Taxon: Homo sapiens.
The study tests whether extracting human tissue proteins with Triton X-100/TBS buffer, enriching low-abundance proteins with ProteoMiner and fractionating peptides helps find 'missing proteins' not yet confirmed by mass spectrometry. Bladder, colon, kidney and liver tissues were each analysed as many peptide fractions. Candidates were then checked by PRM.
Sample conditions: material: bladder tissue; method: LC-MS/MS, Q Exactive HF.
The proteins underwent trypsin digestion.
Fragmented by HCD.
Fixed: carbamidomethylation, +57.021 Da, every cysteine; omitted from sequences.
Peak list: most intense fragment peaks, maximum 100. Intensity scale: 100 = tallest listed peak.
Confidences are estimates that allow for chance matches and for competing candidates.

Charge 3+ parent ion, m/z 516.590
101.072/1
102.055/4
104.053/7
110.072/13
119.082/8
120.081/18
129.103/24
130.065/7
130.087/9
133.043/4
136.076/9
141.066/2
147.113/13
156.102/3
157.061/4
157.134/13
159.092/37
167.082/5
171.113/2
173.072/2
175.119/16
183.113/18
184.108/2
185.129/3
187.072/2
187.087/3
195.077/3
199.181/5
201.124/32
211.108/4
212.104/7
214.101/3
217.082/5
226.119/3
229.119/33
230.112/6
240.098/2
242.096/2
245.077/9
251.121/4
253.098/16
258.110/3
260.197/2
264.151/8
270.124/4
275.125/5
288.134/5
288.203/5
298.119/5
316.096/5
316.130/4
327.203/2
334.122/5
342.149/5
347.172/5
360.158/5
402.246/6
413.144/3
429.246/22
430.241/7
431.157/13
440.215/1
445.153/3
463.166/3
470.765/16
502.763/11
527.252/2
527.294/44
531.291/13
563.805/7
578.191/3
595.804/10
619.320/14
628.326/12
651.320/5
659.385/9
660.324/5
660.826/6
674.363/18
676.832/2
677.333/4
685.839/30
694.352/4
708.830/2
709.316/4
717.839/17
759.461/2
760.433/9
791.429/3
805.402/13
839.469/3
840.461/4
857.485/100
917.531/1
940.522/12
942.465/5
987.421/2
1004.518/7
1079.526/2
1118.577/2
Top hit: LDEWM[Oxidation]PTKENLR
ID confidence: 99%
Modified residues: oxidation on M5; Molecular formula: C67H106N18O22S; Calculated mass: 1546.7450 Da; Order not shown by the fragments: none
Assigned peaks:
102.055 immonium E
104.053 immonium M
159.092 immonium W
175.119 y1
201.124 a2
211.108 b2-H2O
217.082 internal-DE-CO
229.119 b2
245.077 internal-DE
288.134 internal-EW-CO
288.203 y2
298.119 internal-EW-H2O
316.130 internal-EW
327.203 internal-PTK
334.122 internal-WM[Oxidation]
402.246 y3
413.144 internal-DEW-H2O
429.246 y7^2+
431.157 internal-DEW
445.153 internal-EWM[Oxidation]-H2O
463.166 internal-EWM[Oxidation]
470.765 y8-CH4SO^2+
502.763 y8^2+
531.291 y4
563.805 y9-CH4SO^2+
578.191 internal-DEWM[Oxidation]
595.804 y9^2+
628.326 y10-CH4SO^2+
651.320 y10-H2O^2+
659.385 y5
660.324 y10^2+
660.826 y10^2+ 13C
685.839 y11-CH4SO^2+
708.830 y11-H2O^2+
717.839 y11^2+
760.433 y6
839.469 y7-H2O
840.461 y7-NH3
857.485 y7
940.522 y8-CH4SO
1004.518 y8